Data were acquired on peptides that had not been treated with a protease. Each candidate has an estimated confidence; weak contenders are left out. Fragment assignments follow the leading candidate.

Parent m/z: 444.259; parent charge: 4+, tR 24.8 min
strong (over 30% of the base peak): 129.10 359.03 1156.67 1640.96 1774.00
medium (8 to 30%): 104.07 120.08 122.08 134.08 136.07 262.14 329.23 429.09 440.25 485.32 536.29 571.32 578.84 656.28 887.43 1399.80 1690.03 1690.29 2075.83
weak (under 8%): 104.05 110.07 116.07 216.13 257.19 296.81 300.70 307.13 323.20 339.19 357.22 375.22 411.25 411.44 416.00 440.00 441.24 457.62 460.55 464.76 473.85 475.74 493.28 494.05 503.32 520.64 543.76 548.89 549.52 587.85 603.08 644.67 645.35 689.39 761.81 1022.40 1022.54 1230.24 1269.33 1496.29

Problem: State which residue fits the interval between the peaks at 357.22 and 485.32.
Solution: With a residue mass of 128.09, lysine (K) matches the gap of 128.10.

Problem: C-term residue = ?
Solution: Aspartate [D].

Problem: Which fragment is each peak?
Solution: immonium M at 104.05, y2 at 262.14, a3 at 329.23, b3 at 357.22, y3 at 375.22, parent-17^4+ at 440.00, parent-17^4+ M+1 at 440.25, b4 at 485.32, y4 at 503.32, b9^2+ at 536.29, y10-17^2+ at 571.32, y11^2+ at 645.35, b12 at 1399.80, b14 at 1640.96, parent at 1774.00

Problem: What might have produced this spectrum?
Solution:
1. RSLKMQRNGISKLKD - near certain, 99%

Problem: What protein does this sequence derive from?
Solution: Leucine-rich repeats and immunoglobulin-like domains protein 2 (LRIG2, E1BIT3), residues 254 to 268.